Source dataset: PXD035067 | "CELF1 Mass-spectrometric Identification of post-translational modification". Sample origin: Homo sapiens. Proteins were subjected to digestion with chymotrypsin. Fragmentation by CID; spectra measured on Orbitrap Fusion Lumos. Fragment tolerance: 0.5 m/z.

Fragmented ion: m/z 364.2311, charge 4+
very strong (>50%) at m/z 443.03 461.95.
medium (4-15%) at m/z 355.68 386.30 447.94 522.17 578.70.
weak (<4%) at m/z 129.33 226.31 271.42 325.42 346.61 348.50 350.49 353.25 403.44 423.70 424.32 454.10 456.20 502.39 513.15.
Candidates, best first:
#1 AGGIIGVKGAKIKEL 0.99
Elemental formula: C66H120N18O18
Theoretical neutral mass: 1452.9028 Da
Cleavages seen: 4 of 14
Protein match: Heterogeneous nuclear ribonucleoprotein K (HNRNPK, P61978)
Location: 156-170
Organism: Homo sapiens
Measured neutral mass: 1452.895 Da
Residues whose order the peaks leave open: G3-I4, G6-L15
Annotation: y(13)(3+) 443.03 | y(14)(3+) 461.95 | y(10)(2+) 522.17 | y(11)(2+) 578.70